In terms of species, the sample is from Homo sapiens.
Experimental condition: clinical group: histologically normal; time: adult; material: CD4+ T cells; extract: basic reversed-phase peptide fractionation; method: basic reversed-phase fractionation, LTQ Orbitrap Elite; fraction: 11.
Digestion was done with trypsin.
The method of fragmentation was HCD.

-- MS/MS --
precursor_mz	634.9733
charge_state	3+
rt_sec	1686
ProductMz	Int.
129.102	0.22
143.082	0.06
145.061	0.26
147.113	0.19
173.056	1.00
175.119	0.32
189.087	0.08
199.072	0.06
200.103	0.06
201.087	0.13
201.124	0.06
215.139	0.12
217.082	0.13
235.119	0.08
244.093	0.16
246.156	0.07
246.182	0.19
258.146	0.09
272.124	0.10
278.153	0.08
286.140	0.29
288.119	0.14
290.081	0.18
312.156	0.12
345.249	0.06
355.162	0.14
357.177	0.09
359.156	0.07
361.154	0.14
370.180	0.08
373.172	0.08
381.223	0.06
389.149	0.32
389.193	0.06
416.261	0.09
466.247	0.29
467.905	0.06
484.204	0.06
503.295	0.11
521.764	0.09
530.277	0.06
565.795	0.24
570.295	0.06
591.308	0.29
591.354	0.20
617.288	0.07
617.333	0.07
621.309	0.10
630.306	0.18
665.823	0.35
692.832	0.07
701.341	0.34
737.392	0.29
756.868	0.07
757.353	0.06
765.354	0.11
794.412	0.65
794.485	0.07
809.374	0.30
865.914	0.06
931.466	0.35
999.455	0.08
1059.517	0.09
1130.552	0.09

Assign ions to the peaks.
143.08 -> AA internal, 145.06 -> a1, 173.06 -> b1, 175.12 -> y1, 189.09 -> SE-CO internal, 199.07 -> SE-H2O internal, 200.10 -> AQ internal, 201.09 -> EA internal, 201.12 -> LS internal, 217.08 -> SE internal, 235.12 -> PH internal, 246.16 -> y2, 258.15 -> a2, 272.12 -> EAA internal, 286.14 -> b2, 288.12 -> SEA internal, 355.16 -> b3-H2O, 359.16 -> SEAA internal, 373.17 -> b3, 416.26 -> y4, 466.25 -> y9++, 484.20 -> b4-H2O, 503.30 -> y5, 521.76 -> y10-NH3++, 530.28 -> y10++, 565.80 -> y11++, 621.31 -> y12-H2O++, 756.87 -> y15-H2O++

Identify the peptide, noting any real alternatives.
[Carbamyl]-ELSEAAEAQHGPHSAVAR [99%]

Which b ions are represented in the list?
b1, b2 and b3.